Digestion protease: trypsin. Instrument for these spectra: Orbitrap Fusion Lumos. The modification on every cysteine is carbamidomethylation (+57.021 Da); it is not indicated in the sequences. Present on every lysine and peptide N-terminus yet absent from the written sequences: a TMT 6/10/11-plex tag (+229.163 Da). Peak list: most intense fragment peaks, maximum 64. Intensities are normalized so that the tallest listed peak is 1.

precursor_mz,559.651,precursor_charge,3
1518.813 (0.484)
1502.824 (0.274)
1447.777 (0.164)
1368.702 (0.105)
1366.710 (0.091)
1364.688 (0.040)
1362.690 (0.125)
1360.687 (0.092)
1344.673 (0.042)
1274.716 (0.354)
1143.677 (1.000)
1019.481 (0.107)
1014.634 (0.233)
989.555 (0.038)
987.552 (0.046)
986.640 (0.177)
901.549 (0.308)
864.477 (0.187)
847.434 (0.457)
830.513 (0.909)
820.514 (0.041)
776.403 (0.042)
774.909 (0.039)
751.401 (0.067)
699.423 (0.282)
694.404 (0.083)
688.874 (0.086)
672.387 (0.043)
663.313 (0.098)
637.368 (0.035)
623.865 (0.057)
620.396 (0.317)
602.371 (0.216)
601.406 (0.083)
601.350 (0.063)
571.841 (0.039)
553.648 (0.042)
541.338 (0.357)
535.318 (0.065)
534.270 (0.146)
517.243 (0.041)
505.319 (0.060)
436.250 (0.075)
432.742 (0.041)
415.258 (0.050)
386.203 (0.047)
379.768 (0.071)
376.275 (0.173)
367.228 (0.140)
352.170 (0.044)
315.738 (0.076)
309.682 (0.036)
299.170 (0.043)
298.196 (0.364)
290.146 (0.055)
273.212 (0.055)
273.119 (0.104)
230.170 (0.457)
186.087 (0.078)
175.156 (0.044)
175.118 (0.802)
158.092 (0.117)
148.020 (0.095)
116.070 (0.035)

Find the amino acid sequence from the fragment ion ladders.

The precursor has m/z 559.651 and charge 3+, which gives a neutral mass of 1675.931 Da.

y ladder, starting at 19.018 for water plus a proton, read from the C-terminus:
y1 175.118: +156.100 = R
y2 290.146: +115.028 = D
y4 534.270: +244.124 = a gap consistent with F + P, or L/I + M
y5 663.313: +129.043 = E
y6 776.403: +113.090 = L/I
y7 847.434: +71.031 = A
y9 1019.481: +172.047 = a gap consistent with D + G
MH+ - last y ion: 657.46 = a gap consistent with A + K(+229.16), after taking off the terminal +229.16

b series from the N-terminal end, starting value H+ (1.007):
b ion 830.513: +829.506 = an unresolved gap
b ion 901.549: +71.036 = A
b ion 1014.634: +113.085 = L/I
b ion 1143.677: +129.043 = E
b ion 1274.716: +131.039 = M
b ion 1502.824: +228.108 = a gap consistent with D + L/I, or E + V, or M + P
Whole peptide (MH+, less water) minus the last b ion: 156.10 = R

Across the two ladders, b 1274.716 to the complement of y 290.146: 113.08 = L/I

Putting the steps together: {657.46}{172.047}ALEMLDR. This is not a full sequence. Any L could be I.

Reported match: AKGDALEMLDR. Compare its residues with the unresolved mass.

Gap 657.46 -> (+229.16)-AK(+229.16) (657.458)
Gap 172.047 -> GD (172.048)
The peptide's calculated mass is 1675.933 Da.

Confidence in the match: near certain, 99%
Ion assignments:
y1-NH3: 158.092
y1: 175.118
tag ion: 230.170
y2-NH3: 273.119
a1: 273.212
y2: 290.146
y3-NH3: 386.203
y4-NH3: 517.243
y4: 534.270
prec-H2O 3+: 553.648
int KGDA: 601.350
y5: 663.313
y10 2+: 688.874
b9 2+: 694.404
y6: 776.403
b4: 830.513
y7: 847.434
b5: 901.549
a6: 986.640
b6: 1014.634
y9: 1019.481
b7: 1143.677
b8: 1274.716
b10: 1502.824